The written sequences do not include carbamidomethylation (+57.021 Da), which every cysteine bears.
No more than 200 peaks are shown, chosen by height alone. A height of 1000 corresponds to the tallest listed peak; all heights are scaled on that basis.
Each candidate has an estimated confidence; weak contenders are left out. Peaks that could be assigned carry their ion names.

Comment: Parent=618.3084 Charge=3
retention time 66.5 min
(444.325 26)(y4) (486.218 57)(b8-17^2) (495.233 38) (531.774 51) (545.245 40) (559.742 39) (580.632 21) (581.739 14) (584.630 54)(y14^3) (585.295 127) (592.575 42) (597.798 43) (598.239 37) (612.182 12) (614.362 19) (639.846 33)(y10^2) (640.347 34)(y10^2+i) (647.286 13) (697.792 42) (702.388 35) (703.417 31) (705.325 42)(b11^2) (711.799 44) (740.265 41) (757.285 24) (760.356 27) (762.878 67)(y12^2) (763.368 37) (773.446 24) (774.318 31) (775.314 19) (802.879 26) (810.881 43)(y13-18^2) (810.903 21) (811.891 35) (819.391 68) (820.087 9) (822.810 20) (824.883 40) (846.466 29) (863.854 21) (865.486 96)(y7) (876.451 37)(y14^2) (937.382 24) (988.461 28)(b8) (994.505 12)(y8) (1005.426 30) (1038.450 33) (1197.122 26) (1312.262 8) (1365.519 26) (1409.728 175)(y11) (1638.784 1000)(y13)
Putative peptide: TLNDMRQEYEQ(deam)LIAK
How sure: 95%
Modified residues: deamidation on Q11; Precursor mass error: -0.2 ppm; Share of listed intensity explained: 57%; Order not fixed by the main ion series: R6-Q7, Y9-Q11, L12-K15

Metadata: The sample derives from Flavobacterium johnsoniae. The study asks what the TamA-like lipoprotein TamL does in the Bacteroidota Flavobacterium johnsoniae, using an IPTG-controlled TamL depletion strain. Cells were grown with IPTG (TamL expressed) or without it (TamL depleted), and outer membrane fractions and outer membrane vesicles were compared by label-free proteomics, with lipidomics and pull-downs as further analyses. Experimental condition: medium: CYE medium. Digestion was done with trypsin. Data acquired on timsTOF Pro.